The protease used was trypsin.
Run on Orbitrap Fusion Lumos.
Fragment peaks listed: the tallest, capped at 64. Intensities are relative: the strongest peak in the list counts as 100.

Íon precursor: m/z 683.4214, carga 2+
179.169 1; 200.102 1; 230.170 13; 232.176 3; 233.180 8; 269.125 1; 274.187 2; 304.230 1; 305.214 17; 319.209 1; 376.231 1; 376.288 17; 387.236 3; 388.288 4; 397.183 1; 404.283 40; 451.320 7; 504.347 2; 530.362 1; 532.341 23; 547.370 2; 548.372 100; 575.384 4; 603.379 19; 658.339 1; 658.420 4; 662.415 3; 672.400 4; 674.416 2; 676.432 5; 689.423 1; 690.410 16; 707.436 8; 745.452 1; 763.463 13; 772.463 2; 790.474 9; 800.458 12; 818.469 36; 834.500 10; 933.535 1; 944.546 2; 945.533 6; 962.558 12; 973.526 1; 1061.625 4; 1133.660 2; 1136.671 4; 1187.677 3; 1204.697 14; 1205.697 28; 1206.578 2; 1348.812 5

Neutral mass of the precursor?
1364.828 Da = 2 × (m/z − 1.00728).

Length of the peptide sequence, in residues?
A total of 7 residues.

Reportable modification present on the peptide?
Yes: a TMTpro tag on the N-terminus and a TMTpro tag on K7.

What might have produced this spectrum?
(+304.21)-VQASQPK(+304.21)
Chance of being right: 0.99

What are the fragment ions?
200.102 int(QA), 305.214 whole tag, 376.288 a(1), 404.283 b(1), 451.320 y(1), 504.347 a(2), 530.362 y(2)-H2O, 532.341 b(2), 548.372 y(2), 575.384 a(3), 603.379 b(3), 658.420 y(3)-H2O, 662.415 a(4), 672.400 b(4)-H2O, 674.416 precursor-H2O^2, 676.432 y(3), 690.410 b(4), 745.452 y(4)-H2O, 763.463 y(4), 790.474 a(5), 800.458 b(5)-H2O, 818.469 b(5), 834.500 y(5), 944.546 y(6)-H2O, 945.533 y(6)-NH3, 962.558 y(6)

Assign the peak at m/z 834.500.
m/z 834.500 is labelled y(5), which refers to the last 5 residues (ASQPK), charge 1+.

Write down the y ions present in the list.
y1, y2, y3, y4, y5 and y6.